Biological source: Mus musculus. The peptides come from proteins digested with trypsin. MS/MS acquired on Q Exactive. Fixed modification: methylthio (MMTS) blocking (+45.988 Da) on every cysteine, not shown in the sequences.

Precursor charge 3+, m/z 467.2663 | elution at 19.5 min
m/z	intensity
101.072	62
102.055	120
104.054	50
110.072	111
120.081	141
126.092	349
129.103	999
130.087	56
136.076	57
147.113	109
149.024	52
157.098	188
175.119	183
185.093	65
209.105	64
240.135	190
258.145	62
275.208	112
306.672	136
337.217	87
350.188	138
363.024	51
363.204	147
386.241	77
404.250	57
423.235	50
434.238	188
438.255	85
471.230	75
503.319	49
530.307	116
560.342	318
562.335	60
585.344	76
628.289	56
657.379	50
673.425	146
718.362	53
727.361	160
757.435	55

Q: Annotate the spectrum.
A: y1+ 147.113; y2+ 275.208; y3+ 404.250; y4+ 503.319; y5+ 560.342; y6+ 673.425; y6++ 337.217; y12+++ 438.255; b2+ 185.093; b6+ 628.289; b7+ 727.361; y1-H2O+ 129.103; y1-NH3+ 130.087; y3-H2O+ 386.241; a2+ 157.098; E immonium 102.055

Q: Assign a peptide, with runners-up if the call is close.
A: SPEKEGVLGVEKK
Match probability: 0.99